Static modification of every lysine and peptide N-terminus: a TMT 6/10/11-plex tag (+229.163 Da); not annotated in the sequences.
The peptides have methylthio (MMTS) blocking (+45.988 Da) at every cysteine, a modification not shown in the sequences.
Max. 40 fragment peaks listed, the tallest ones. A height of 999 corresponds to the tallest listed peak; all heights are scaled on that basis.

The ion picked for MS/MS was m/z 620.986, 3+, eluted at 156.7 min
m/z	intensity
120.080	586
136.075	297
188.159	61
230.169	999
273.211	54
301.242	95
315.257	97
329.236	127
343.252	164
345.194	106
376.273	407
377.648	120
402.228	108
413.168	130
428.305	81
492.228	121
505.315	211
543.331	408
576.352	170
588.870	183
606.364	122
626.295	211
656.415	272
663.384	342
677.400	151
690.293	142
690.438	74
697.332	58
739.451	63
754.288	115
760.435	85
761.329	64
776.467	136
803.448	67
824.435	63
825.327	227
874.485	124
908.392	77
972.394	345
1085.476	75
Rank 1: DM(+15.99)M(+15.99)DAFILSAEK (99%)
PTMs: oxidation on M2 and oxidation on M3; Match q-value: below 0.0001; Order not fixed by the main ion series: M3-D4
Fragment ions: imm(F) 120.080 | cleaved tag 230.169 | b1 345.194 | y1 376.273 | b2 492.228 | y2 505.315 | y3 576.352 | y4 663.384 | b4-CH4SO 690.293 | b4 754.288 | b5-CH4SO 761.329 | y5 776.467 | b5 825.327 | b6-CH4SO 908.392 | b6 972.394 | b7 1085.476

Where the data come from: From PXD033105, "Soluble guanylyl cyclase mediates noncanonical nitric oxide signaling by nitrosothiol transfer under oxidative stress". Organisms in this study: Mus musculus and Rattus norvegicus. The digest was prepared with trypsin. Instrument: Q Exactive HF.